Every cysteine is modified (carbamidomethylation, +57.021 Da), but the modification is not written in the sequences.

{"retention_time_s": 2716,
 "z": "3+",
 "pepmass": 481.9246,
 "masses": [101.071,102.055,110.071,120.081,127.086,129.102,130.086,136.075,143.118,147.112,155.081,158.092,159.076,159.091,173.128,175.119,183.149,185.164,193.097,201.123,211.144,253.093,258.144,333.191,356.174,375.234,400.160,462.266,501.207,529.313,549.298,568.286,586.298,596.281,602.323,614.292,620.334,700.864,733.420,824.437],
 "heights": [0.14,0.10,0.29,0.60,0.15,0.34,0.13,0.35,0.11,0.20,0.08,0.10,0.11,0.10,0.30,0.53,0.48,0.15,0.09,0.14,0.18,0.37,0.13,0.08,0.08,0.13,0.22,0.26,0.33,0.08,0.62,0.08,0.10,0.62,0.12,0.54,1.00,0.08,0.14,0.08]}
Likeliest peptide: DHFTLPIASSTVR - 99%
Mods: none; Chemical formula: C64H102N18O20; Calculated mass: 1442.7518 Da; Mass error: +0.1 ppm; Intensity explained: 74%; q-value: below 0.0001; Taxon: Phaeodactylum tricornutum; Measured neutral mass: 1442.752 Da
Fragment assignments: immonium H (110.071), immonium F (120.081), y1-NH3 (158.092), int(AS) (159.076), int(TV-CO) (173.128), y1 (175.119), int(LP-CO) (183.149), int(TV) (201.123), int(LP) (211.144), b2 (253.093), b6²⁺ (356.174), y3 (375.234), b3 (400.160), y4 (462.266), b4 (501.207), y5 (549.298), a5 (586.298), b5-H2O (596.281), y6-H2O (602.323), b5 (614.292), y6 (620.334), y7 (733.420)

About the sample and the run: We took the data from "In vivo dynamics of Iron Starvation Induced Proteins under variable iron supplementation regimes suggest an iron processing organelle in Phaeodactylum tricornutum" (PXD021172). This sample is of Phaeodactylum tricornutum origin. The protein sample was treated with trypsin for digestion. Instrument = Q Exactive Plus.